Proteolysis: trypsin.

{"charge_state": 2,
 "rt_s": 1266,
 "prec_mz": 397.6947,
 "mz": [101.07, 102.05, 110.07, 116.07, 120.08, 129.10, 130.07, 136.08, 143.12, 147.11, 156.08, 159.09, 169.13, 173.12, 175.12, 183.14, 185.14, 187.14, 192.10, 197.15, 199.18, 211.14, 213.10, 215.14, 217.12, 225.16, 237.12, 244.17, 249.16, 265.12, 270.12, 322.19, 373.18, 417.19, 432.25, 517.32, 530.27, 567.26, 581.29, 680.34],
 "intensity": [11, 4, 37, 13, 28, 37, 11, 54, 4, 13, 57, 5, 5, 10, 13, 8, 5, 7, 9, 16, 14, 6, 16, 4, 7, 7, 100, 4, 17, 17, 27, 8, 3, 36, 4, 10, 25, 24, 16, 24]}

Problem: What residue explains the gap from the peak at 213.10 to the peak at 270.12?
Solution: Spacing 57.02 -> glycine (G), residue mass 57.02.

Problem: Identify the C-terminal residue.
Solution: The residue is histidine (H).

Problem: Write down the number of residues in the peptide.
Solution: Length: 7 residues.

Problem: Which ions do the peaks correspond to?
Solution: 156.08 -> y1, 213.10 -> y2, 270.12 -> y3, 417.19 -> y4, 530.27 -> y5, 265.12 -> b2, 237.12 -> a2, 110.07 -> Imm-H, 120.08 -> Imm-F, 136.08 -> Imm-Y

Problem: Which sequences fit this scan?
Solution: TYIFGGH
Estimated probability: 98%
Not ruled out: n/a

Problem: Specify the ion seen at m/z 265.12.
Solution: mz=265.12; ion=b2; description=the first 2 residues (TY), charge 1+

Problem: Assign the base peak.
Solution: For m/z 237.12, the assignment is a2: the first 2 residues (TY), charge 1+, minus CO.

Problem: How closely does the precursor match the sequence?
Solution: Calculated m/z: 397.6952; error: -1.3 ppm.

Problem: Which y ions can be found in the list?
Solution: y1, y2, y3, y4 and y5.